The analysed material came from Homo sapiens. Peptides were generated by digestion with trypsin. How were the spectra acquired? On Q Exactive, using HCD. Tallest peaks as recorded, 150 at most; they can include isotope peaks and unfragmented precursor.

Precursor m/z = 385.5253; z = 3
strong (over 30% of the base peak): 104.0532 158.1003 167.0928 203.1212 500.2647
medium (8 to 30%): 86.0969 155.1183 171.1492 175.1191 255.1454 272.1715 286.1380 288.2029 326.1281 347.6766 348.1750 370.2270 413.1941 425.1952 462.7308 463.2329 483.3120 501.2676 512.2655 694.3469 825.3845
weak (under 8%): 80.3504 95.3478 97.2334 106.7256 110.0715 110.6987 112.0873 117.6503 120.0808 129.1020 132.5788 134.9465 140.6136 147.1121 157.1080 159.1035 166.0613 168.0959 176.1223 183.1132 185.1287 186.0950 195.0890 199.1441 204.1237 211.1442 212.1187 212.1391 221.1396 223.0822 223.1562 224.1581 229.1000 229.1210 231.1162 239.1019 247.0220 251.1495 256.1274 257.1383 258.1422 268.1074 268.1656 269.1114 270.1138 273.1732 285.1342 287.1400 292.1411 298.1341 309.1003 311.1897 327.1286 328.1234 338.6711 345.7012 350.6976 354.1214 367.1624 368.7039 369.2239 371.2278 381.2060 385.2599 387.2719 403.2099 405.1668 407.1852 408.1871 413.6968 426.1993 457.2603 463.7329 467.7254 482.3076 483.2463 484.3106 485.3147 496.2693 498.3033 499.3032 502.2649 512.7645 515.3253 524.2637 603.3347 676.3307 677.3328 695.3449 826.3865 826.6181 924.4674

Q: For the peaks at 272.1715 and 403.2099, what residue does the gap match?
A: gap=131.0384; residue=methionine (M); residue mass=131.0405

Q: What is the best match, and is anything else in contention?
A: MVVMH[Carbamidomethyl]PMPR, 0.90

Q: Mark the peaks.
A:
- y4, 500.2647
- imm. M, 104.0532
- a2, 203.1212
- y5^2+, 347.6766
- y4 iso1, 501.2676
- y1, 175.1191
- internal-MH[Carbamidomethyl], 326.1281
- y7^2+, 462.7308
- y2-NH3, 255.1454
- internal-VV-CO, 171.1492
- y5, 694.3469
- y2, 272.1715
- internal-VMH[Carbamidomethyl], 425.1952
- y6, 825.3845
- y8^2+, 512.2655
- y6^2+, 413.1941
- y5^2+ iso1, 348.1750
- y7^2+ iso1, 463.2329
- b2, 231.1162
- internal-VV, 199.1441
- y8^2+ iso1, 512.7645
- internal-MH[Carbamidomethyl]-CO, 298.1341
- imm. H, 110.0715
- y6^2+ iso1, 413.6968
- a2 iso1, 204.1237
- y5 iso1, 695.3449
- y1 iso1, 176.1223
- y6 iso1, 826.3865
- y7^2+ iso2, 463.7329
- y3, 403.2099
- internal-VVMH[Carbamidomethyl], 524.2637
- internal-MH[Carbamidomethyl] iso1, 327.1286
- imm. R-NH3, 112.0873
- internal-VMH[Carbamidomethyl] iso1, 426.1993
- y1-H2O, 157.1080
- internal-H[Carbamidomethyl]P, 292.1411
- y2 iso1, 273.1732
- internal-PM, 229.1000

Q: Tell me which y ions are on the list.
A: y1, y2, y3, y4, y5, y6, y7 and y8.

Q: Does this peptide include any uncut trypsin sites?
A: No, none.